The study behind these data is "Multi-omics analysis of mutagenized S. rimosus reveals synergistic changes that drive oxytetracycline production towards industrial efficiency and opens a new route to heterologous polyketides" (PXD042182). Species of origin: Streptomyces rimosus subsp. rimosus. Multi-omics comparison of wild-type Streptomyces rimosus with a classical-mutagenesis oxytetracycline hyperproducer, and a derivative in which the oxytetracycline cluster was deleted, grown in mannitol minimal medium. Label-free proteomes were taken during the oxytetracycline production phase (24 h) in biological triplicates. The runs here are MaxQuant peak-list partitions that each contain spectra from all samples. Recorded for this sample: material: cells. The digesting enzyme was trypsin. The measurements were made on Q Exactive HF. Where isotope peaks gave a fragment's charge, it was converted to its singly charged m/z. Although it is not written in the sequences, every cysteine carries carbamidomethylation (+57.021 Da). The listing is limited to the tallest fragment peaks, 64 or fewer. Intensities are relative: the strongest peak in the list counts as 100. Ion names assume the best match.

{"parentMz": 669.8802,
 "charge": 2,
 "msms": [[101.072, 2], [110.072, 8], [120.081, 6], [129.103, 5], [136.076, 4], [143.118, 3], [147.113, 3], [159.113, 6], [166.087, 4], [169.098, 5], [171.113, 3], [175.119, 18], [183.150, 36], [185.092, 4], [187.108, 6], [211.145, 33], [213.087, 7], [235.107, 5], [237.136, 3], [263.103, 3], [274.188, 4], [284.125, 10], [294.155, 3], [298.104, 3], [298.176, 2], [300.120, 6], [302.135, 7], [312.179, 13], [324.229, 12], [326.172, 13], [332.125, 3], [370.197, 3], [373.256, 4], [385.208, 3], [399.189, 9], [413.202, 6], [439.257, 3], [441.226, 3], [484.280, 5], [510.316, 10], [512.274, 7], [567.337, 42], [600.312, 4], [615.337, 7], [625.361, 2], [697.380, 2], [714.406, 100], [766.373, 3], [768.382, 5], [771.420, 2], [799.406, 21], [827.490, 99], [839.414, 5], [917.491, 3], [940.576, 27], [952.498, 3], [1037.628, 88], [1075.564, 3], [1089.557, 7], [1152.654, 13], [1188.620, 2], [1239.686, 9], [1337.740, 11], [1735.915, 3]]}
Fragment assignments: 110.072: Imm-H; 120.081: Imm-F; 159.113: a2+; 169.098: b2-H2O+; 175.119: y1+; 183.150: int. PI-CO; 185.092: int. DP-CO; 187.108: b2+; 211.145: int. PI; 213.087: int. DP; 237.136: int. HV; 274.188: y2+; 284.125: b3-H2O+; 294.155: int. GHV; 300.120: int. SDP; 302.135: b3+; 324.229: int. PII; 326.172: int. DPI; 373.256: y3+; 399.189: b4+; 413.202: int. SDPI; 439.257: int. DPII; 441.226: int. FGHV; 484.280: a5+; 510.316: y4+; 512.274: b5+; 567.337: y5+; 625.361: b6+; 697.380: y6-NH3+; 714.406: y6+; 827.490: y7+; 940.576: y8+; 1037.628: y9+; 1152.654: y10+; 1239.686: y11+
Interpretation: VSDPIIFGHVVR (99%)
Modified residues: none
Elemental formula: C62H99N17O16
Monoisotopic mass: 1337.7456 Da
Matched intensity: 82%
Cleavages seen: 11 of 11